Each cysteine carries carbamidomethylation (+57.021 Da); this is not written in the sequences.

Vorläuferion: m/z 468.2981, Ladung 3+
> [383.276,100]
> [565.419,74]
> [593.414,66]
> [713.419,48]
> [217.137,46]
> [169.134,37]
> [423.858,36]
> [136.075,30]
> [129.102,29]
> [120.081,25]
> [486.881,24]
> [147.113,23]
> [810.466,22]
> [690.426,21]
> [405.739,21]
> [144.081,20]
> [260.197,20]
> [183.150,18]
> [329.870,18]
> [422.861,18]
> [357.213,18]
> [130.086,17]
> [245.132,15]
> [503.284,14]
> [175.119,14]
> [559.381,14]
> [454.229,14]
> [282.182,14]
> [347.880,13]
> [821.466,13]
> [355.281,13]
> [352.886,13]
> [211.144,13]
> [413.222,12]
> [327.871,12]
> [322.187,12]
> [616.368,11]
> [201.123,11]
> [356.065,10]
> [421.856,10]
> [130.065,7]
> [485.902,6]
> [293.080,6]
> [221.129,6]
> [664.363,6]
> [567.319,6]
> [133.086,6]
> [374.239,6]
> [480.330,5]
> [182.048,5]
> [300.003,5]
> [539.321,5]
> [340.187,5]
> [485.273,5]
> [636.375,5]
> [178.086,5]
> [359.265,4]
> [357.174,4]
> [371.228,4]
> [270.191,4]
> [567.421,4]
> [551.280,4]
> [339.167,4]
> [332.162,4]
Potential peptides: {"RLLPLPPLENLK": "99%"}
Modifications: none; Molecular formula: C66H115N17O16; Theoretical neutral mass: 1401.8708 Da; Bond coverage: 10 of 11; Species: Homo sapiens; Observed mass: 1401.872 Da; Order not fixed by the main ion series: R1-L2
Fragment annotation: 383.276 = b(3); 565.419 = a(5); 593.414 = b(5); 713.419 = y(6); 129.102 = y(1)-18; 147.113 = y(1); 810.466 = y(7); 405.739 = y(7)^2; 260.197 = y(2); 357.213 = y(6)^2; 130.086 = y(1)-17; 503.284 = y(4); 454.229 = internal-PLEN; 355.281 = a(3); 616.368 = y(5); 664.363 = internal-PPLENL; 374.239 = y(3); 480.330 = b(4); 340.187 = internal-PLE; 485.273 = y(4)-18; 357.174 = internal-LEN; 270.191 = b(2); 551.280 = internal-PPLEN; 339.167 = internal-LEN-18

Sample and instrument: Sample from Homo sapiens. Recorded for this sample: material: ejaculated spermatozoa. Digest: trypsin. Fragmentation: HCD.